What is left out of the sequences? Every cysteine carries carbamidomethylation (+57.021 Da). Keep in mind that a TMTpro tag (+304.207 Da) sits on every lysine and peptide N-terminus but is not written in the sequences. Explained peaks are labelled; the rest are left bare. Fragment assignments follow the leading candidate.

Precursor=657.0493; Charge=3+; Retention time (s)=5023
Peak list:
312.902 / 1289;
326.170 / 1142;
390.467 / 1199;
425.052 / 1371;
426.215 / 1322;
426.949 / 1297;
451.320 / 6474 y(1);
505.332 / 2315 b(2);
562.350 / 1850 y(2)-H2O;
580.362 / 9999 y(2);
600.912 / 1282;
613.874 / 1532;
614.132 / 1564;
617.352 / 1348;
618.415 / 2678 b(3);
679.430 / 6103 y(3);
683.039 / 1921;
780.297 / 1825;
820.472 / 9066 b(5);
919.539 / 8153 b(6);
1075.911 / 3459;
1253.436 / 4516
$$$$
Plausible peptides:
1) SLLSDVEELVEK - 0.99
Modifications: only the fixed ones; Elemental formula: C75[13C]14H151N15[15N]4O29; Theoretical neutral mass: 1968.1276 Da; Precursor error: -0.8 ppm; Intensity explained: 65%; Cleavages seen: 7 of 11; Protein match: Laminin subunit alpha-4 (LAMA4, Q16363); Position in protein: 348-359; Precursor neutral mass: 1968.126 Da; Order not shown by the fragments: S1-L2, S4-D5, E7-L9

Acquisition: This sample is of Homo sapiens origin. Recorded for this sample: run type: fraction series; extract: whole proteome (no phospho-enrichment); tmt channels: vehicle (DMSO) or ALK inhibitor (AL1), monoculture or coculture with fibroblasts, 4 replicates each; fraction: 13. Digested with trypsin. Instrument | Q Exactive.